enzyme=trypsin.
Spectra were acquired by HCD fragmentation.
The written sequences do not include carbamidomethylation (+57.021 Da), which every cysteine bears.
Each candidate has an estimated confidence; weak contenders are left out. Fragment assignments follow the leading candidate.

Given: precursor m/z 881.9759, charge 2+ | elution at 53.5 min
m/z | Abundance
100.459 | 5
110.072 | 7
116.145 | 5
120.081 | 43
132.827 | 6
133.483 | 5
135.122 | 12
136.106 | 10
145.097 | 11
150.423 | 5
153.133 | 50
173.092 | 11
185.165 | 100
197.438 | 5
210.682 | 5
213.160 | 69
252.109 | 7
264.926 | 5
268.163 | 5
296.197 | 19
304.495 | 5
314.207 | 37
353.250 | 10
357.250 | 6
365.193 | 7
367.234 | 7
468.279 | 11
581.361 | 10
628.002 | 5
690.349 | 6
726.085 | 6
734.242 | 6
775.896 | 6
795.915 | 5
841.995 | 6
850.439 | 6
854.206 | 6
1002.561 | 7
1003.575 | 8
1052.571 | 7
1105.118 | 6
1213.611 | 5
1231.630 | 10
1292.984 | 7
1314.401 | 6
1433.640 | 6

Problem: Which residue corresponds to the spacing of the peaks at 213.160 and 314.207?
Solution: It works out to 101.047, which fits threonine (T) (residue mass 101.048).

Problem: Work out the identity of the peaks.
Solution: 110.072 imm. H | 120.081 imm. F | 135.122 y(1)-H2O | 136.106 y(1)-NH3 | 145.097 internal-TA-CO | 153.133 y(1) | 173.092 internal-TA | 185.165 a(2) | 213.160 b(2) | 252.109 internal-NH | 296.197 b(3)-H2O | 314.207 b(3) | 353.250 y(3) | 365.193 internal-LNH | 367.234 b(4)-H2O | 468.279 y(4) | 581.361 y(5) | 775.896 y(14)(2+) | 1002.561 y(9) | 1213.611 y(11)-H2O | 1231.630 y(11)

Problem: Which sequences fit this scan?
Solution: VITAFNDGLNHLDSLK(+6.02)
Est. probability: 99%

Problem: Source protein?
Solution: Hemoglobin subunit beta-1 (Hbb-b1, P02088), residues 68 to 83; it is shared, with other genes numbering 2.

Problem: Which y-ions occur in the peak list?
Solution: y1, y3, y4, y5, y9, y11 and y14.

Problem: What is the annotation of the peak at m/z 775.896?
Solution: m/z 775.896 = y(14)(2+); the last 14 residues (TAFNDGLNHLDSLK), charge 2+.